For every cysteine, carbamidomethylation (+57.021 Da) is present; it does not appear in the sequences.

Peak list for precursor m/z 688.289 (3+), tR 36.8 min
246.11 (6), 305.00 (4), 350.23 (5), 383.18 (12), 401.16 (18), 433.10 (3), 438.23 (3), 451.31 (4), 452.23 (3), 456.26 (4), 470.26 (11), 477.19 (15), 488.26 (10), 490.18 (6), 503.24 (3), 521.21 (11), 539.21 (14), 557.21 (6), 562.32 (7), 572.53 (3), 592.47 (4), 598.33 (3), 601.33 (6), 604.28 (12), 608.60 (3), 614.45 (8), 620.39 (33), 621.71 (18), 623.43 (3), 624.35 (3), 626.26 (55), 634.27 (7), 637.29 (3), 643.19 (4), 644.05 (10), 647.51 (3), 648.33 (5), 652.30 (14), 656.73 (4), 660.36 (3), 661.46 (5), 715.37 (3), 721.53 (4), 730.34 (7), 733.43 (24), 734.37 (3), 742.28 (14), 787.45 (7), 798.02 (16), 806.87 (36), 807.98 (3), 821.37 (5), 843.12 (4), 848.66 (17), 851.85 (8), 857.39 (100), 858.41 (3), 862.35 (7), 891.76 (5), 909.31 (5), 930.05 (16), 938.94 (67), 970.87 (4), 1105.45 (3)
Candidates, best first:
* DAYTEQLHNEEENEDAR	high, 99%
PTMs: none | Chemical formula: C83H123N25O37 | Explained intensity: 68% | Protein: Proton-transporting V-type ATPase complex assembly regulator TMEM9 (Tmem9, Q9CR23) | Taxon: Mus musculus | Measured neutral mass: 2061.845 Da | Residues the ladder does not order: D1-A2, Q6-L7, N9-E10, A16-R17
Ion assignments: 246.11 y2, 490.18 y4, 604.28 y5, 733.43 y6, 862.35 y7, 1105.45 y9, 621.71 y10²⁺, 742.28 y12²⁺, 806.87 y13²⁺, 857.39 y14²⁺, 938.94 y15²⁺, 626.26 y15³⁺, 350.23 b3, 451.31 b4, 821.37 b7, 601.33 b10²⁺, 730.34 b12²⁺, 787.45 b13²⁺, 851.85 b14²⁺, 715.37 y6-H2O, 798.02 y13-H2O²⁺, 848.66 y14-H2O²⁺, 930.05 y15-H2O²⁺, 620.39 y15-H2O³⁺, 562.32 b5-H2O, 734.37 y6 isotope

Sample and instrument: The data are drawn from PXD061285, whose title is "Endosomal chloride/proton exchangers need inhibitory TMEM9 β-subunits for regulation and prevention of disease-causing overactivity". Species: Mus musculus. The sample was digested using trypsin. Acquired on LTQ Orbitrap Elite with CID. Fragments were measured at unit resolution, so match them within 0.5 m/z.